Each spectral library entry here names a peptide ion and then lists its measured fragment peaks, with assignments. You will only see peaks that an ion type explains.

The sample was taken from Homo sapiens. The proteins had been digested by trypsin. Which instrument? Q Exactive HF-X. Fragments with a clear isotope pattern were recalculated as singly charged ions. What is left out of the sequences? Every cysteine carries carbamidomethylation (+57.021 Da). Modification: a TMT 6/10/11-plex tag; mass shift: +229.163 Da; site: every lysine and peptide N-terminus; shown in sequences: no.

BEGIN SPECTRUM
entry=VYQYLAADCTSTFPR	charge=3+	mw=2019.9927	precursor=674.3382
m/e & Intensity & assignment \\
230.170 & 100.0 & cleaved tag \\
620.361 & 95.0 & b3 \\
136.076 & 70.5 & Y immonium \\
783.424 & 66.2 & b4 \\
175.119 & 35.0 & y1 \\
120.081 & 21.6 & F immonium \\
492.302 & 18.9 & b2 \\
272.172 & 17.1 & y2 \\
255.145 & 17.1 & y2-NH3 \\
1125.498 & 16.9 & y10 \\
868.397 & 16.0 & y7 \\
607.319 & 14.6 & y5 \\
755.428 & 14.3 & a4 \\
1054.462 & 14.0 & y9 \\
983.424 & 12.6 & y8 \\
896.508 & 12.5 & b5 \\
708.366 & 11.6 & y6 \\
END SPECTRUM
Confidence in the match: almost certain, 99%